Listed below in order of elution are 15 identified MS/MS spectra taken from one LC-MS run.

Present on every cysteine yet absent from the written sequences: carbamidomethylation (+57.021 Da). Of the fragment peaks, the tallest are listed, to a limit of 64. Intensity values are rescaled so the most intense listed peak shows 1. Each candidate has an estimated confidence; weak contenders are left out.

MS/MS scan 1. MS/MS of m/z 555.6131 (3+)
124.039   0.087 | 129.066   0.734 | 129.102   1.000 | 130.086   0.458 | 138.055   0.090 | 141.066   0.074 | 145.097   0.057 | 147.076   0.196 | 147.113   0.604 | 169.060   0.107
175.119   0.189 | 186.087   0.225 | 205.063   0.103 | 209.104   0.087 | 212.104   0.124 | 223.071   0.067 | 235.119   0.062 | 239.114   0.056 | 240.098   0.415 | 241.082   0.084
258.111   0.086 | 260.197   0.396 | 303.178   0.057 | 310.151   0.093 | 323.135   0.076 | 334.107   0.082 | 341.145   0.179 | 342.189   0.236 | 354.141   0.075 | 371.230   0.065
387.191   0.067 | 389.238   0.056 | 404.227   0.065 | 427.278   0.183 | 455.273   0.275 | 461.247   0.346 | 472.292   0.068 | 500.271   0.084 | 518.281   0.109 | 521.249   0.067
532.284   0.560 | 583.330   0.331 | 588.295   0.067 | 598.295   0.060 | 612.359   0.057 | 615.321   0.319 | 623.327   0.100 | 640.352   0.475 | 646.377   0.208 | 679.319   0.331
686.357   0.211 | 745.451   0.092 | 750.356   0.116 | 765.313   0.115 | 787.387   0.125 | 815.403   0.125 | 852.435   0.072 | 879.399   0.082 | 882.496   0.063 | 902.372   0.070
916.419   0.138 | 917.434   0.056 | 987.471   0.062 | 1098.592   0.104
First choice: EQTAHTDHVKEELK
ID confidence: 99%
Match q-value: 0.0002 | Neutral mass: 1663.817 Da
Peak assignments: {"129.10": "y1-H2O+", "147.11": "y1+", "130.09": "y1-NH3+", "240.10": "b2-H2O+", "260.20": "y2+", "646.38": "y5+", "341.15": "b3-H2O+", "765.31": "b7-H2O+", "518.28": "y4+", "1098.59": "y9+", "310.15": "int(TAH)", "745.45": "y6+", "258.11": "b2+", "241.08": "b2-NH3+", "500.27": "y4-H2O+", "354.14": "int(HTD)", "902.37": "b8-H2O+", "371.23": "y3-H2O+", "882.50": "y7+", "389.24": "y3+"}

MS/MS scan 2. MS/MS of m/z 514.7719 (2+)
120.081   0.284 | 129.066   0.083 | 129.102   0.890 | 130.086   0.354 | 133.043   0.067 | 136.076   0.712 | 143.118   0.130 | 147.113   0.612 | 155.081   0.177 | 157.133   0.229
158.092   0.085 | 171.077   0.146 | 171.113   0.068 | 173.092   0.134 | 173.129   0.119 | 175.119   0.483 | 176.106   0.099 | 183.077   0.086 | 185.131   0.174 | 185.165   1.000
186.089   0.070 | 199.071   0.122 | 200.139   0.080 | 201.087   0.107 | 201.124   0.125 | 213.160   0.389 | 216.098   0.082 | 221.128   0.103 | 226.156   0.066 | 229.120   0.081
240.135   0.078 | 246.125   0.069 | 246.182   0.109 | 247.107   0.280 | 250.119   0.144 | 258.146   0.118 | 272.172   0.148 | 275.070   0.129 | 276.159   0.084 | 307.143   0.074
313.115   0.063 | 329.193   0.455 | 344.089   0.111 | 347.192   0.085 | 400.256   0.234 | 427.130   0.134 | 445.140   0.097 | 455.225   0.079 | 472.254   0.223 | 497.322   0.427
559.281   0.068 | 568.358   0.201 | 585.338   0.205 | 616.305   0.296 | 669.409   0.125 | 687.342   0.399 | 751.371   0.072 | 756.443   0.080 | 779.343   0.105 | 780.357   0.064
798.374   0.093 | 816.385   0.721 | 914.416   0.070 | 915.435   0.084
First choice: LVEAGSPAER
ID confidence: 99%
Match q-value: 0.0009 | Neutral mass: 1027.529 Da
Peak assignments: {"185.17": "a2+", "816.39": "y8+", "175.12": "y1+", "687.34": "y7+", "213.16": "b2+", "616.31": "y6+", "472.25": "y4+", "798.37": "y8-H2O+", "158.09": "y1-NH3+", "216.10": "int(AGS)", "455.23": "y4-NH3+", "559.28": "y5+"}

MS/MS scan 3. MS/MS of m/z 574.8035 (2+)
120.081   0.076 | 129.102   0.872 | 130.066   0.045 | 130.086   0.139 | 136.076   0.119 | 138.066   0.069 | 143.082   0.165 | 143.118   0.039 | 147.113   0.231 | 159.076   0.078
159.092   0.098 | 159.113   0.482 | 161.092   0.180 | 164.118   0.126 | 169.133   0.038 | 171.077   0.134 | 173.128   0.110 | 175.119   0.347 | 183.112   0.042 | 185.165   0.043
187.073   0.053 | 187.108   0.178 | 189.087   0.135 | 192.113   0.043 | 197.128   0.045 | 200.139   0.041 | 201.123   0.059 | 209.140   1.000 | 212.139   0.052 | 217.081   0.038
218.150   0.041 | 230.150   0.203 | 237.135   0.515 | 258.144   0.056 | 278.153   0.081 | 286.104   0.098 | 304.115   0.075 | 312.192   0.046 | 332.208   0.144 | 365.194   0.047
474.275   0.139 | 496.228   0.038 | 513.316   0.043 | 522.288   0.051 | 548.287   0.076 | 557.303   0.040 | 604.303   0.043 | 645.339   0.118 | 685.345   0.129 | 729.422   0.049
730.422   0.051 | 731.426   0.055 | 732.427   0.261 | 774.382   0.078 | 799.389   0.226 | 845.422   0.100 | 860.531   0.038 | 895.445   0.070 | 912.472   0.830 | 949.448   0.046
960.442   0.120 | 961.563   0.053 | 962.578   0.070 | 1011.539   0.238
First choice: HVLNHMIER
ID confidence: 99%
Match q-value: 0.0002 | Neutral mass: 1147.592 Da
Peak assignments: {"209.14": "a2+", "912.47": "y7+", "237.14": "b2+", "175.12": "y1+", "1011.54": "y8+", "799.39": "y6+", "332.21": "b3-H2O+", "685.35": "y5+", "548.29": "y4+", "895.45": "y7-NH3+", "365.19": "int(LNH)"}

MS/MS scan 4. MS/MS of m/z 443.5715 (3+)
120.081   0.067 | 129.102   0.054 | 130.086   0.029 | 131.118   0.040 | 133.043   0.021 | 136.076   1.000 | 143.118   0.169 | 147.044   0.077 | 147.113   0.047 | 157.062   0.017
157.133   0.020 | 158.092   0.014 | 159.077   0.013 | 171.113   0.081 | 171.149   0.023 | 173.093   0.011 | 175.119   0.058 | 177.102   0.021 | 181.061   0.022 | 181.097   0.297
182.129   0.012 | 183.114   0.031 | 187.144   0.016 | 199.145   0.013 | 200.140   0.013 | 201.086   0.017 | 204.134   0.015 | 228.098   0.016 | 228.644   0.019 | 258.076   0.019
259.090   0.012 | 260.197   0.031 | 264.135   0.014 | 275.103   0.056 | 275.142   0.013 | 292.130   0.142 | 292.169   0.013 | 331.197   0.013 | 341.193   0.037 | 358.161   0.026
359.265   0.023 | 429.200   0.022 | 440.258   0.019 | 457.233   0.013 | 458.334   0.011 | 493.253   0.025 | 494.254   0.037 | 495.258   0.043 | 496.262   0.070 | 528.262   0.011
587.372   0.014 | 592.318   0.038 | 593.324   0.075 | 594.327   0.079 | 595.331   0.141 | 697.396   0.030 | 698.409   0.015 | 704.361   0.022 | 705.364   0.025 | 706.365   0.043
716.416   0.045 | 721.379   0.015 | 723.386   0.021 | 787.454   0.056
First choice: LCSSAIGTVVHGK
ID confidence: 90%
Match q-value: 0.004 | Neutral mass: 1327.693 Da
Peak assignments: {"129.10": "y1-H2O+", "147.11": "y1+", "341.19": "y3+", "697.40": "y7+", "130.09": "y1-NH3+", "133.04": "immonium C(cam)", "440.26": "y4+", "204.13": "y2+"}

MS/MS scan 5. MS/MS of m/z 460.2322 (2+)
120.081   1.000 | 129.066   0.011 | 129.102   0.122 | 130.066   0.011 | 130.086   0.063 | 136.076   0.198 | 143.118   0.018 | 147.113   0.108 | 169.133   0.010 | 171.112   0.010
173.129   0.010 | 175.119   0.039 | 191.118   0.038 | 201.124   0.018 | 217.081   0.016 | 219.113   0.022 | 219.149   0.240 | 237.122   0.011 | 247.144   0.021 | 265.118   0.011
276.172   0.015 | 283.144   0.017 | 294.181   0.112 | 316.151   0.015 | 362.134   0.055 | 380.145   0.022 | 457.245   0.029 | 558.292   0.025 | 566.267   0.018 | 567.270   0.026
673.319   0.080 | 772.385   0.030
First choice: FVDTYFK
ID confidence: 99%
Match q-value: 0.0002 | Neutral mass: 918.450 Da
Peak assignments: {"120.08": "immonium F", "219.15": "a2+", "136.08": "immonium Y", "129.10": "y1-H2O+", "294.18": "y2+", "147.11": "y1+", "673.32": "y5+", "130.09": "y1-NH3+", "362.13": "int(DTY-H2O)", "772.39": "y6+", "457.25": "y3+", "558.29": "y4+", "380.15": "int(DTY)", "247.14": "b2+", "217.08": "int(DT)", "276.17": "y2-H2O+", "316.15": "int(VDT)", "237.12": "int(TY-CO)", "265.12": "int(TY)"}

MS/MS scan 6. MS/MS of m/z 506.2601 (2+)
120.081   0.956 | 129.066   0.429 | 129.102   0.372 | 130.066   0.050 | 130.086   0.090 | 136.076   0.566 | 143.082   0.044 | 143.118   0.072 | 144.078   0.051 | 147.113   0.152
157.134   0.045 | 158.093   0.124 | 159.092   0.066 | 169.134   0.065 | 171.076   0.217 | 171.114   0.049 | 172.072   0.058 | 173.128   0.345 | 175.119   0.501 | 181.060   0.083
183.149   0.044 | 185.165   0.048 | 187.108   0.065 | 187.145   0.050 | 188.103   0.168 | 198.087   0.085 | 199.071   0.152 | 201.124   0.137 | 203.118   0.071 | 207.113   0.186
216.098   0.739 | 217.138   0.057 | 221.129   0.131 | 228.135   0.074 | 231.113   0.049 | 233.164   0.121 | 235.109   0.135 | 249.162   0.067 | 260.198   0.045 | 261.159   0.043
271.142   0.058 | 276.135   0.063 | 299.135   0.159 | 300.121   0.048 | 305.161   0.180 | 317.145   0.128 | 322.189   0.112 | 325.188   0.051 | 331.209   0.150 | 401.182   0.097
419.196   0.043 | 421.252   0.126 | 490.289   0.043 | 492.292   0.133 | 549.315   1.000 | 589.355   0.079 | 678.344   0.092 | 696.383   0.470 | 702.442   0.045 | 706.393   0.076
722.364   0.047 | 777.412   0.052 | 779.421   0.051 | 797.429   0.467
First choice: YAVLMQMR
ID confidence: 90%
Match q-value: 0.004 | Neutral mass: 1010.506 Da
Peak assignments: {"136.08": "immonium Y", "175.12": "y1+", "207.11": "a2+", "235.11": "b2+", "158.09": "y1-NH3+", "678.34": "y5+", "777.41": "y6+"}

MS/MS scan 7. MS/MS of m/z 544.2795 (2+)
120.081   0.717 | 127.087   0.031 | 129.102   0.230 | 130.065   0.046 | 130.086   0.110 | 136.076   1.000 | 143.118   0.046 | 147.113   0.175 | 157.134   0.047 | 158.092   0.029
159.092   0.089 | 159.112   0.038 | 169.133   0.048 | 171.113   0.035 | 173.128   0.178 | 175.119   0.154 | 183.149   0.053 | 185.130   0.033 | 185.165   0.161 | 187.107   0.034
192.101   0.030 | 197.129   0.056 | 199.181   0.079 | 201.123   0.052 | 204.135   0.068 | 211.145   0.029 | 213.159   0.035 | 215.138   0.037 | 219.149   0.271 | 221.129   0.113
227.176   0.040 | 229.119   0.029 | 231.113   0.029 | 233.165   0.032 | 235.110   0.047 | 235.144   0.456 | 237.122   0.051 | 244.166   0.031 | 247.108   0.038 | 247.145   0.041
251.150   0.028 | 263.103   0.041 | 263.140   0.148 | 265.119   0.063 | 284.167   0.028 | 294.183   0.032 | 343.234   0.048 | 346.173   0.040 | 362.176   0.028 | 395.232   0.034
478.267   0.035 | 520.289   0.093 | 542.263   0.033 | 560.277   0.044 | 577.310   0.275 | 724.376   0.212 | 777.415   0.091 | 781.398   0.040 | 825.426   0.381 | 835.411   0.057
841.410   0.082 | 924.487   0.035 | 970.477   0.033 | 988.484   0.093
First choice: VFDAIM(ox)TFK
ID confidence: 99%
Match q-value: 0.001 | Neutral mass: 1086.544 Da
Peak assignments: {"120.08": "immonium F", "219.15": "a2+", "129.10": "y1-H2O+", "147.11": "y1+", "130.09": "y1-NH3+", "988.48": "y8+", "777.42": "y7-CH4SO+", "841.41": "y7+", "247.15": "b2+", "478.27": "y4-CH4SO+", "924.49": "y8-CH4SO+", "395.23": "y3+", "542.26": "y4+", "970.48": "y8-H2O+", "294.18": "y2+", "362.18": "b3+"}

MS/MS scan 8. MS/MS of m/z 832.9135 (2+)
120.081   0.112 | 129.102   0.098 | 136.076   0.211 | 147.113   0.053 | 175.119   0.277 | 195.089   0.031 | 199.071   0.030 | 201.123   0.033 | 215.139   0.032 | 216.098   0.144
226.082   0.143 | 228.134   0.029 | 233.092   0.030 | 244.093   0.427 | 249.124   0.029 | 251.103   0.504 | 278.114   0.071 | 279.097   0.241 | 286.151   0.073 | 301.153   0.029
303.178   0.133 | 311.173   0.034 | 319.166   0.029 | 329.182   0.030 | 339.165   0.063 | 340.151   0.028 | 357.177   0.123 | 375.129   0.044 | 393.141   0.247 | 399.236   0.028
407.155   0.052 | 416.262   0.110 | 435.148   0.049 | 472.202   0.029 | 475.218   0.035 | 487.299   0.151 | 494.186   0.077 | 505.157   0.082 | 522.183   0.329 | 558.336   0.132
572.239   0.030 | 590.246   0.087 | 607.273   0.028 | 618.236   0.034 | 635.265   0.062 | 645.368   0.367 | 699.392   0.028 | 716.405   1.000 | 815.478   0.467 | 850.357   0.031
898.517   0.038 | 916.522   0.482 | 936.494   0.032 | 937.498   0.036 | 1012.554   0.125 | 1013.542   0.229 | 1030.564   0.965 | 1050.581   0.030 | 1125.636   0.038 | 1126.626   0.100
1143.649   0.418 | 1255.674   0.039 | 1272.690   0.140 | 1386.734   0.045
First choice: DYNELNTVASAAIQR
ID confidence: 99%
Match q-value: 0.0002 | Neutral mass: 1663.812 Da
Peak assignments: {"716.41": "y7+", "1030.56": "y10+", "251.10": "a2+", "916.52": "y9+", "815.48": "y8+", "244.09": "int(NE)", "1143.65": "y11+", "645.37": "y6+", "522.18": "b4+", "175.12": "y1+", "393.14": "b3+", "279.10": "b2+", "1013.54": "y10-NH3+", "136.08": "immonium Y", "487.30": "y4+", "216.10": "int(NT)", "226.08": "int(NE-H2O)", "1272.69": "y12+", "303.18": "y2+", "558.34": "y5+", "1012.55": "y10-H2O+", "357.18": "int(NEL)", "416.26": "y3+", "1126.63": "y11-NH3+", "505.16": "b4-NH3+", "494.19": "a4+", "286.15": "y2-NH3+", "278.11": "int(YN)", "339.17": "int(NEL-H2O)", "635.27": "b5+", "407.16": "int(YNE)", "1386.73": "y13+", "375.13": "b3-H2O+", "1255.67": "y12-NH3+", "1125.64": "y11-H2O+", "898.52": "y9-H2O+", "311.17": "int(LNT-H2O)", "618.24": "b5-NH3+", "201.12": "int(TV)", "850.36": "b7+", "329.18": "int(LNT)", "301.15": "int(ASAA)", "228.13": "int(LN)", "607.27": "a5+", "399.24": "y3-NH3+"}

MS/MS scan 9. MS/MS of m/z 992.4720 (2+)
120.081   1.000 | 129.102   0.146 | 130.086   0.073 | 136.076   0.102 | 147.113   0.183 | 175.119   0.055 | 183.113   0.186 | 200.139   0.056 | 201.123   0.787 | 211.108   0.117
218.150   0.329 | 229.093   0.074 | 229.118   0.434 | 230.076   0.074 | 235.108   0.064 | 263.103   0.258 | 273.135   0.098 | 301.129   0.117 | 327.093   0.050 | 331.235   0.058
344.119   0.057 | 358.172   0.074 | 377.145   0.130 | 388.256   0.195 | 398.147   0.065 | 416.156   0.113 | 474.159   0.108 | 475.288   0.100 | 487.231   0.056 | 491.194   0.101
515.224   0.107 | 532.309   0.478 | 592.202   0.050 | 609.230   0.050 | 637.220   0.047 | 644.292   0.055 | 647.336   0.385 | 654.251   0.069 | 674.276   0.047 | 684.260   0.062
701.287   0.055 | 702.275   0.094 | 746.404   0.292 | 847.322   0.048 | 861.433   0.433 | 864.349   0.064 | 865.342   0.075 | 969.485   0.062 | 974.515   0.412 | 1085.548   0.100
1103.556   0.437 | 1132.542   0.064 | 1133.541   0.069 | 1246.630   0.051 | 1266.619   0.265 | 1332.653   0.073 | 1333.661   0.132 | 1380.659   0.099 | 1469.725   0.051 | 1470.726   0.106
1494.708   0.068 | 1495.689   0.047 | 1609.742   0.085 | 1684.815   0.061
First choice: HYDVHSLYGYSMAIATR
ID confidence: 90%
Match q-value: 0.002 | Neutral mass: 1982.929 Da
Peak assignments: {"301.13": "b2+", "416.16": "b3+", "515.22": "b4+", "136.08": "immonium Y", "273.14": "a2+", "1332.65": "y12+", "1133.54": "y10+ M+1", "398.15": "b3-H2O+", "1132.54": "y10+", "969.49": "y9+", "487.23": "a4+", "175.12": "y1+", "1469.73": "y13+"}

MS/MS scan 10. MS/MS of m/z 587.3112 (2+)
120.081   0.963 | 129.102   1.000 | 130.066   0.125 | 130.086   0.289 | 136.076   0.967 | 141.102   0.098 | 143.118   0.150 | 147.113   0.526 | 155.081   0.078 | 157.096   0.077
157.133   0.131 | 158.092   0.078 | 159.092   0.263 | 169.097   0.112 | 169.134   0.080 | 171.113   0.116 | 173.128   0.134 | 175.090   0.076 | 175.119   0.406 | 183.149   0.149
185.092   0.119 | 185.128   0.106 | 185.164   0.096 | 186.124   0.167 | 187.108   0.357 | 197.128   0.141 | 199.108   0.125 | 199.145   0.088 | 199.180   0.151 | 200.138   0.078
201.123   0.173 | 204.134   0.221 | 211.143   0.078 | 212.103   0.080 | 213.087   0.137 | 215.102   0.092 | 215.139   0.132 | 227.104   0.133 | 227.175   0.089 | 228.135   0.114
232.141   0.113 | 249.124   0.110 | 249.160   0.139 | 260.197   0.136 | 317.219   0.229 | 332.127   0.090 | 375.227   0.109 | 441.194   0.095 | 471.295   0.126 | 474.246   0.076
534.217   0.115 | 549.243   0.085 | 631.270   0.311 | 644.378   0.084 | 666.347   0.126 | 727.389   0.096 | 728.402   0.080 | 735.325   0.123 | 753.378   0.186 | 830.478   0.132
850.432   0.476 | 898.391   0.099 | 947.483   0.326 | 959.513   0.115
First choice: (ac)-AIPPSYADLGK
ID confidence: 99%
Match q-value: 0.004 | Neutral mass: 1172.608 Da
Peak assignments: {"129.10": "y1-H2O+", "136.08": "immonium Y", "147.11": "y1+", "850.43": "y8+", "187.11": "y2-NH3+", "947.48": "y9+", "631.27": "int(PPSYAD)", "130.09": "y1-NH3+", "317.22": "y3+", "204.13": "y2+", "753.38": "y7+", "186.12": "y2-H2O+", "666.35": "y6+", "534.22": "int(PSYAD)", "199.15": "a2+", "474.25": "y9++"}

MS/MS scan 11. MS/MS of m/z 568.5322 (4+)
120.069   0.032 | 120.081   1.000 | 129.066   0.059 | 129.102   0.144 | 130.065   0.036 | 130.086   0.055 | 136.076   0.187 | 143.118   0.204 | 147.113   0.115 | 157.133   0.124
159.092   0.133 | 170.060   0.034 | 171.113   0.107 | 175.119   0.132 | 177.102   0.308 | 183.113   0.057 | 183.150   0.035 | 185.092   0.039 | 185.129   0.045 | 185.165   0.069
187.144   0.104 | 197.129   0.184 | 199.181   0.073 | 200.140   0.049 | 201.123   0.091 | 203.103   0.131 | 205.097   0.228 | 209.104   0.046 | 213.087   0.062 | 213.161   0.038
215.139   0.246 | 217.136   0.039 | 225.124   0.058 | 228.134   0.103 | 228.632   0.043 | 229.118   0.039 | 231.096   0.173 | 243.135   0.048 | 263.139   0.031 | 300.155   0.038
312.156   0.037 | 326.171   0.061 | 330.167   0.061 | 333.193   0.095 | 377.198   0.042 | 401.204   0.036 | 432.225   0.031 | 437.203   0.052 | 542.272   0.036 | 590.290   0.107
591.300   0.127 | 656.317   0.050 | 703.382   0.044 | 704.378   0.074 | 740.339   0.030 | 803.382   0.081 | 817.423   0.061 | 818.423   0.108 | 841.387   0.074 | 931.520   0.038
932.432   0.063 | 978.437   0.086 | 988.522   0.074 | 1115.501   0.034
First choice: ELTEVALDTIAHHTSFEAMR
ID confidence: 90%
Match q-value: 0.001 | Neutral mass: 2270.100 Da
Peak assignments: {"120.08": "immonium F", "215.14": "a2+", "175.12": "y1+", "978.44": "y8+", "841.39": "y7+", "326.17": "b3-H2O+", "330.17": "int(TEV)", "225.12": "b2-H2O+", "243.14": "b2+", "377.20": "y3+", "300.16": "int(EVA)", "312.16": "int(TEV-H2O)", "401.20": "int(TEVA)", "1115.50": "y9+", "740.34": "y6+"}

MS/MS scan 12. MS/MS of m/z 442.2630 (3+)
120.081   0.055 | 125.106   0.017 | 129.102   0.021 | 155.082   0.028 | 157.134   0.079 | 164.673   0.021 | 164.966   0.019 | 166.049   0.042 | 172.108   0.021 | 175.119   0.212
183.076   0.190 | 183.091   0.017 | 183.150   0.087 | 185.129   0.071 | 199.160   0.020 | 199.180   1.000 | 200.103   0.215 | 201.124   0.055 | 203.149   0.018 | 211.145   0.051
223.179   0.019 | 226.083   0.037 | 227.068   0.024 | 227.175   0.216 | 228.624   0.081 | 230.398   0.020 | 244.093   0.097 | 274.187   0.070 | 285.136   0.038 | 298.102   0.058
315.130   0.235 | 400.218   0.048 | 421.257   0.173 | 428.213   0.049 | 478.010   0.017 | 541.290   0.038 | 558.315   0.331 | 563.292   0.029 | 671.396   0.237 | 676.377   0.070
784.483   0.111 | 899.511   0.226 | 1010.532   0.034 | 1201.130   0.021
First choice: LLAQDIIHFVR
ID confidence: 99%
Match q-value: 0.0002 | Neutral mass: 1323.767 Da
Peak assignments: {"199.18": "a2+", "558.32": "y4+", "671.40": "y5+", "315.13": "int(AQD)", "899.51": "y7+", "227.18": "b2+", "200.10": "int(AQ)", "175.12": "y1+", "421.26": "y3+", "784.48": "y6+", "244.09": "int(QD)", "157.13": "int(LA-CO)", "185.13": "int(LA)", "274.19": "y2+", "120.08": "immonium F", "428.21": "int(LAQD)", "285.14": "int(HF)", "172.11": "int(AQ-CO)"}

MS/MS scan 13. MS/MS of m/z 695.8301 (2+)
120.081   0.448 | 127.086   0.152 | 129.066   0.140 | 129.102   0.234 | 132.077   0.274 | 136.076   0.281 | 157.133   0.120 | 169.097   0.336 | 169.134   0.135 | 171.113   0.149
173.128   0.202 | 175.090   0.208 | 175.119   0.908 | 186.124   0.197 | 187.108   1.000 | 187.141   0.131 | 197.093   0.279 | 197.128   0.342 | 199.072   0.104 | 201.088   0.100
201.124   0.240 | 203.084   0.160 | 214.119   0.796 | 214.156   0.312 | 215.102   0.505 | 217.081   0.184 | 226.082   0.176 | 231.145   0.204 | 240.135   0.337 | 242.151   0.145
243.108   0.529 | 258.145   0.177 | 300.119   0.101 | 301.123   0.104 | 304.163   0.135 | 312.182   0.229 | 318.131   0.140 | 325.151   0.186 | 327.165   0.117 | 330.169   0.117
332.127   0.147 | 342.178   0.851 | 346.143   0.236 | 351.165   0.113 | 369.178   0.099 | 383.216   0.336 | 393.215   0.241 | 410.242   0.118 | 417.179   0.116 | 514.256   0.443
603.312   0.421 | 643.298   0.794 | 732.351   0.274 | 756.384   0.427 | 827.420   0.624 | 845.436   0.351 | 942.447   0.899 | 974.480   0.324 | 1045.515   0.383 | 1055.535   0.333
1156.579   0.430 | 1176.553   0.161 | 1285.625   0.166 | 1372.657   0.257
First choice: DVMAELEGLEER
ID confidence: 99%
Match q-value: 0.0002 | Neutral mass: 1389.646 Da
Peak assignments: {"187.11": "a2+", "175.12": "y1+", "827.42": "y7-H2O+", "215.10": "b2+", "514.26": "y9-H2O++", "603.31": "y5+", "1045.52": "y9+", "845.44": "y7+", "974.48": "y8+", "197.09": "b2-H2O+", "732.35": "y6+", "346.14": "b3+", "1176.55": "y10+", "332.13": "int(MAE)", "304.16": "y2+", "417.18": "b4+"}

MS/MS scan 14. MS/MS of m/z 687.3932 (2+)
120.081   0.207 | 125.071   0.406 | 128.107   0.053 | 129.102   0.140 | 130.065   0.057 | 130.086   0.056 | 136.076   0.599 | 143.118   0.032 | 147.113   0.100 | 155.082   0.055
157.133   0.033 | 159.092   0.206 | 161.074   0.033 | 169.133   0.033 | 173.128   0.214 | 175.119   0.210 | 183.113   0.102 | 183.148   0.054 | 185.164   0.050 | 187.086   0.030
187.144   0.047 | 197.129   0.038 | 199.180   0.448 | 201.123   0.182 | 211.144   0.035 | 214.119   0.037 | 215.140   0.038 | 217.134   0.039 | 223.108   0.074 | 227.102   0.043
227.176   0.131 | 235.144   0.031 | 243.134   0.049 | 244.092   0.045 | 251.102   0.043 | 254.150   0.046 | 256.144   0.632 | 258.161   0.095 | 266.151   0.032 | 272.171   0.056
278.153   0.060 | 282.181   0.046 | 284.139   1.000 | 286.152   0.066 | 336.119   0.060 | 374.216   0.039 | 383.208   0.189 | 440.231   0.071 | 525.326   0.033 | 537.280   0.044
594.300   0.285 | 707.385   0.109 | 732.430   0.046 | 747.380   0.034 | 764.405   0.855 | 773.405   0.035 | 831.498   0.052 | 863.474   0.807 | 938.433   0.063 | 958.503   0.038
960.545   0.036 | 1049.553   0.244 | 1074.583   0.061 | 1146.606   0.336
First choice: VTVNEVELLVMK
ID confidence: 90%
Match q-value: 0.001 | Neutral mass: 1372.772 Da
Peak assignments: {"173.13": "a2+", "201.12": "b2+", "129.10": "y1-H2O+", "183.11": "b2-H2O+", "147.11": "y1+", "1074.58": "y9+", "278.15": "y2+", "130.09": "y1-NH3+", "831.50": "y7+", "732.43": "y6+", "282.18": "b3-H2O+", "960.55": "y8+"}

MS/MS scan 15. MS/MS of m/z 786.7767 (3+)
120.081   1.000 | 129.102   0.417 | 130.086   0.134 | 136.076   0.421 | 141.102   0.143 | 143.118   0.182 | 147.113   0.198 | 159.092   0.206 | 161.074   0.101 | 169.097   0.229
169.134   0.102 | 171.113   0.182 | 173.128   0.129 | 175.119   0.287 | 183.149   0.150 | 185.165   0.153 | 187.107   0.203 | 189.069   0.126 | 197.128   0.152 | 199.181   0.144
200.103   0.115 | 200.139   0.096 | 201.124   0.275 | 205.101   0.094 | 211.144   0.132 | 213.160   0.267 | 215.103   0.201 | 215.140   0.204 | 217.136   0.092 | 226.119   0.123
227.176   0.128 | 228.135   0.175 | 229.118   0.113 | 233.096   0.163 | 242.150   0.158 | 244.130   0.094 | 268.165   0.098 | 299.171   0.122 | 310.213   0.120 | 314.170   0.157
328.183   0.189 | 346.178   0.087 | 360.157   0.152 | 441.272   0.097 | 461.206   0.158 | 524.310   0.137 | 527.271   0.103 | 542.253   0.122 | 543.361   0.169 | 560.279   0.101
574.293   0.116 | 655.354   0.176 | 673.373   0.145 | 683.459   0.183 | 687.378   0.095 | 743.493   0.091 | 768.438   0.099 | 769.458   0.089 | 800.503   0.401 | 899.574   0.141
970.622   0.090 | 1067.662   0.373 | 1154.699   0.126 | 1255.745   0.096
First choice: GMLSGVVAGAIFTSPAVGSILAAIR
ID confidence: 90%
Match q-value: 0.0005 | Neutral mass: 2357.308 Da
Peak assignments: {"120.08": "immonium F", "800.50": "y8+", "1067.66": "y11+", "175.12": "y1+", "228.14": "int(VAG)", "543.36": "y5+", "242.15": "int(GAI)", "899.57": "y9+", "1154.70": "y12+", "189.07": "b2+", "226.12": "int(SGV-H2O)", "299.17": "int(VAGA)", "200.10": "int(AGA)", "527.27": "b6-H2O+", "161.07": "a2+", "268.17": "int(PAV)", "1255.75": "y13+", "244.13": "int(SGV)", "743.49": "y7+", "970.62": "y10+"}

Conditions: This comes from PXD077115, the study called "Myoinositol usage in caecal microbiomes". Organism: Gallus gallus. The study asks how gut bacteria of laying hens use myo-inositol, using anaerobic enrichment cultures from ileal and caecal digesta of three hens grown in minimal medium without myo-inositol, with unlabelled myo-inositol or with 13C-labelled myo-inositol. Cultures were sampled over a 36 h time course for metaproteomics with protein stable-isotope probing and 13C-NMR metabolomics. The sample: material: enrichment culture cell pellet from caecal digesta; treatment: 13C-labelled myo-inositol, 1 mM; dose: 1 mM; time: 8 hour incubation; medium: anaerobic minimal medium, 39 °C. Digested with trypsin. Instrument: Q Exactive HF (fragmentation by HCD).